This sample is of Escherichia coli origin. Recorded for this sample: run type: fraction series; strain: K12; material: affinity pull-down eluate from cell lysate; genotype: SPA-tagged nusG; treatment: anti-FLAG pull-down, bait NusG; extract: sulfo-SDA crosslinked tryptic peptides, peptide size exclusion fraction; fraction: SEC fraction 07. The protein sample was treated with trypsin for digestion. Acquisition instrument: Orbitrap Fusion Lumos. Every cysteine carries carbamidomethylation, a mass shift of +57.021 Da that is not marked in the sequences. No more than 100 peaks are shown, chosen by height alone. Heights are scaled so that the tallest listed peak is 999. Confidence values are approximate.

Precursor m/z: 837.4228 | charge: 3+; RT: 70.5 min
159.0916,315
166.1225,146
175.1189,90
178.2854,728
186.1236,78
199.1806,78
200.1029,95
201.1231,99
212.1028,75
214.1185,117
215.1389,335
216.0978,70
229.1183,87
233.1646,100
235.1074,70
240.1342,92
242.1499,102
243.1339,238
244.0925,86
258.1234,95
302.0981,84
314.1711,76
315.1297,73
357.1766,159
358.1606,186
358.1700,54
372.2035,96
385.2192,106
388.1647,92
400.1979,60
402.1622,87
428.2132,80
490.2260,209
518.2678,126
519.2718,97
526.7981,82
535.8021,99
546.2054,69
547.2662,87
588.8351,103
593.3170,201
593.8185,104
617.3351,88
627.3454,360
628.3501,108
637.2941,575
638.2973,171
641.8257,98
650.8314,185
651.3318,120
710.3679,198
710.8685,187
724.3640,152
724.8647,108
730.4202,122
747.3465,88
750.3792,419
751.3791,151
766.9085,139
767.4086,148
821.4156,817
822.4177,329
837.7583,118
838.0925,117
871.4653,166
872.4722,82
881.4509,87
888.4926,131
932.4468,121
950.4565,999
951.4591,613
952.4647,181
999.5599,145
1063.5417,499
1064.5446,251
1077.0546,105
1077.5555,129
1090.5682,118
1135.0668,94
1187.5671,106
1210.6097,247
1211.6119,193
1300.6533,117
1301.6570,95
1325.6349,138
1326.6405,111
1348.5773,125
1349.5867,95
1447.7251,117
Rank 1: IEDLRPFKADDFIEALFARED (0.99)
Mass error: -0.9 ppm; Share of listed intensity explained: 65%; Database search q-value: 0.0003; Protein's organism: Escherichia coli; Neutral mass: 2509.247 Da; Order not shown by the fragments: I1-E2, L4-R5, P6-F7, A18-D21
Ions assigned: 950.4565: y8, 821.4156: y7, 951.4591: y8 M+1, 637.2941: y5, 1063.5417: y9, 750.3792: y6, 627.3454: b5, 215.1389: a2, 822.4177: y7 M+1, 1064.5446: y9 M+1, 1210.6097: y10, 243.1339: b2, 490.2260: y4, 593.3170: b10++, 1211.6119: y10 M+1, 358.1606: b3, 650.8314: b11++, 952.4647: y8 M+2, 638.2973: y5 M+1, 871.4653: b7, 724.3640: b12++, 751.3791: y6 M+1, 999.5599: b8, 1325.6349: y11, 1077.5555: y18++ M+1, 932.4468: y8-H2O, 651.3318: b11++ M+1, 1447.7251: b12, 1300.6533: b11, 1326.6405: y11 M+1, 724.8647: b12++ M+1, 628.3501: b5 M+1, 385.2192: int. DLR, 1077.0546: y18++, 593.8185: b10++ M+1, 201.1231: int. DL-CO, 535.8021: b9++, 641.8257: b11-H2O++, 1301.6570: b11 M+1, 747.3465: y13-H2O++, 402.1622: y3-NH3, 229.1183: int. DL, 302.0981: int. ADD, 872.4722: b7 M+1, 526.7981: b9-H2O++, 314.1711: int. IEA